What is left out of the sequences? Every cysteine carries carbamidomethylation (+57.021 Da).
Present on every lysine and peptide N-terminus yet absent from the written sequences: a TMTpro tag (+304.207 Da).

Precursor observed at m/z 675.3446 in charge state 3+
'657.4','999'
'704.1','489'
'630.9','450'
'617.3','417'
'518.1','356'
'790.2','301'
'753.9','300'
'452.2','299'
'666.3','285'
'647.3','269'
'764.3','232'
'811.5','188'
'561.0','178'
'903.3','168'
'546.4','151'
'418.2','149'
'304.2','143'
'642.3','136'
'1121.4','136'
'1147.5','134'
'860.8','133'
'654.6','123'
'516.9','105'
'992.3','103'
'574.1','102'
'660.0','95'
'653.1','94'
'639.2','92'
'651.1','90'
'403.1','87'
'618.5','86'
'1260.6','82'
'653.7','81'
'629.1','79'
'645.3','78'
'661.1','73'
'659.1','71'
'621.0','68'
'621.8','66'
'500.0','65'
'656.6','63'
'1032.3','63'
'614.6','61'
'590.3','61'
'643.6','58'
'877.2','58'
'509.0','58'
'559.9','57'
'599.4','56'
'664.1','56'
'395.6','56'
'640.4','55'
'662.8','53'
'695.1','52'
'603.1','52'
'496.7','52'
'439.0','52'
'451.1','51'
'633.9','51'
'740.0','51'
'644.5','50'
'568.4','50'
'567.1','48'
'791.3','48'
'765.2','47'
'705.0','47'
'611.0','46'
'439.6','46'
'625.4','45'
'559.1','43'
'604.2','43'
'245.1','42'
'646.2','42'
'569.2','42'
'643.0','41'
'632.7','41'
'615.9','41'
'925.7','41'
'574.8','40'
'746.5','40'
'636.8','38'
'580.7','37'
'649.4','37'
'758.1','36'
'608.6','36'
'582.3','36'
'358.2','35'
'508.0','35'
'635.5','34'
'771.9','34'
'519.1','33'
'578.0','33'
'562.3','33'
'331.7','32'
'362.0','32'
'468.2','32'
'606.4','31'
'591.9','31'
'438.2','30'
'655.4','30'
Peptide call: LQN(+0.98)EIEDLM(+15.99)VDVER - 95%
Elemental formula: C79[13C]7H143N19[15N]2O32S; Theoretical neutral mass: 2023.0104 Da; Backbone bonds with an ion: 11 of 13; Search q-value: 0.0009; Order not fixed by the main ion series: N3-E4, E13-R14
Annotation: 304.2 (y2); 403.1 (y3); 418.2 (b1); 452.2 (b5^2); 496.7 (y8^2); 516.9 (b6^2); 518.1 (y4); 519.1 (y4 iso1); 546.4 (b2); 561.0 (y9^2); 574.1 (b7^2); 617.3 (y5); 618.5 (y5 iso1); 630.9 (b8^2); 704.1 (b9^2); 753.9 (b10^2); 764.3 (y6); 765.2 (y6 iso1); 790.2 (b4); 791.3 (b4 iso1); 811.5 (b11^2); 860.8 (b12^2); 877.2 (y7); 903.3 (b5); 992.3 (y8); 1032.3 (b6); 1121.4 (y9); 1147.5 (b7); 1260.6 (b8)

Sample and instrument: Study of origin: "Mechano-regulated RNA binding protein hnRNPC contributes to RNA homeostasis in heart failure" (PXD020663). Sample species: Homo sapiens. Digested with trypsin. The peptide ions were fragmented by CID; the mass spectrometer was Orbitrap Fusion Lumos. Expect fragment mass errors of up to 0.5 m/z.